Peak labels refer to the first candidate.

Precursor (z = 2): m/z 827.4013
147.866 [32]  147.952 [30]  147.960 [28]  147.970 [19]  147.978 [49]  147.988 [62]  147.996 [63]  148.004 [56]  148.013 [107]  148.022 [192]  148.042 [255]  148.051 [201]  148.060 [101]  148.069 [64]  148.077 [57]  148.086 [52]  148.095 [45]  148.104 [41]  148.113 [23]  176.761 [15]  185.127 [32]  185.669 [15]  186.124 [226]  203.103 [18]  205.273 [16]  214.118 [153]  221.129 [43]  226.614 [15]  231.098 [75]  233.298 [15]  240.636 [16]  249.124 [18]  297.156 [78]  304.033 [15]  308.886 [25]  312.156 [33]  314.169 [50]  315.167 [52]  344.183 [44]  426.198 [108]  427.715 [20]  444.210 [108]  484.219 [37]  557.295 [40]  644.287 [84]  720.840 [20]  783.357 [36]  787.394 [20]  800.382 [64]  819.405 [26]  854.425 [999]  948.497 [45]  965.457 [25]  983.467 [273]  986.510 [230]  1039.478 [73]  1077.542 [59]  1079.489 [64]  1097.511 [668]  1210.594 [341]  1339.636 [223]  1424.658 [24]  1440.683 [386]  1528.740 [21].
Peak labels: 854.425 = y7, 1440.683 = y12, 1210.594 = y10, 983.467 = y8, 186.124 = a2, 1339.636 = y11, 214.118 = b2, 444.210 = b4, 426.198 = b4-H2O, 644.287 = y5, 297.156 = b3-H2O, 231.098 = TE internal, 1079.489 = y9-H2O, 800.382 = b7, 315.167 = b3, 314.169 = y2, 344.183 = TEL internal, 557.295 = b5, 783.357 = b7-NH3, 185.127 = y1, 965.457 = y8-H2O, 427.715 = y7^2+, 720.840 = y12^2+, 203.103 = TE-CO internal
Likeliest peptide: NVTELNEPLSNEER(+10.01) (0.99)
Calculated mass: 1652.7881 Da
Intensity explained: 55%
Backbone bonds with an ion: 9 of 13
Taxon: Homo sapiens
Neutral mass: 1652.788 Da

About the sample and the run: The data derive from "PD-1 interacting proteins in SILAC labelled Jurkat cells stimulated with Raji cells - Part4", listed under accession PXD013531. The sample was sourced from Homo sapiens. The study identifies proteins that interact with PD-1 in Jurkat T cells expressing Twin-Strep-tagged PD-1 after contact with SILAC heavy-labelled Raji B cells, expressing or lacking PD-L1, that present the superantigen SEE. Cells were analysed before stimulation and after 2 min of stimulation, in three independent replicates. Sample details: strain: Jurkat T cells with heavy-labelled Raji B cells; material: PD-1-OST affinity-purified complexes from cell lysate; extract: Strep-Tactin affinity purification. enzyme=trypsin. Instrument | Orbitrap Fusion Lumos. Peaks come from MaxQuant's processed lists, in which most multiply charged fragments are given as 1+.